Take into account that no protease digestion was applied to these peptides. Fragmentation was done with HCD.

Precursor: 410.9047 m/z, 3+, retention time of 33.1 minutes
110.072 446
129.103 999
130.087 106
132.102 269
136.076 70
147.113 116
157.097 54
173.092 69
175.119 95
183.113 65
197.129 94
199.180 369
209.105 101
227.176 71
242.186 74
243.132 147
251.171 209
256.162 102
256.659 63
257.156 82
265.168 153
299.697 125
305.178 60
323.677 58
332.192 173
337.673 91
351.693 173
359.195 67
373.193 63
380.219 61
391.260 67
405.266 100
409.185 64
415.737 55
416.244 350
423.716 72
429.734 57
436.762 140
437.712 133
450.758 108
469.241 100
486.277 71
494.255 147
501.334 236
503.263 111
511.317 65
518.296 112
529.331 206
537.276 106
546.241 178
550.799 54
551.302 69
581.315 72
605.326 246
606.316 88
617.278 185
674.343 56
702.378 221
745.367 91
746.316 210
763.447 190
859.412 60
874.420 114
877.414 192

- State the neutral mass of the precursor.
  Subtract 1.00728 from the m/z and multiply the result by 3: 1229.692 Da.

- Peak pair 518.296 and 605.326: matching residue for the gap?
  The residue mass of serine (S) is 87.032, which matches the gap of 87.030.

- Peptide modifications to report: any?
  Nope.

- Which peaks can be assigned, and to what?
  [(147.113, "y1"), (332.192, "y3"), (518.296, "y5"), (605.326, "y6"), (702.378, "y7"), (351.693, "y7++"), (416.244, "b3"), (529.331, "b4"), (265.168, "b4++"), (129.103, "y1-H2O"), (130.087, "y1-NH3"), (511.317, "b4-H2O"), (256.162, "b4-H2O++"), (305.178, "b5-NH3++"), (501.334, "a4")]

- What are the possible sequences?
  RMKLPSSVGQK
Confidence: 0.99

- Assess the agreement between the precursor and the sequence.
  +0.7 ppm, based on a calculated m/z of 410.9044.

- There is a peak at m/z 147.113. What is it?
  The identity of the m/z 147.113 peak is y1: the last residue (K), charge 1+.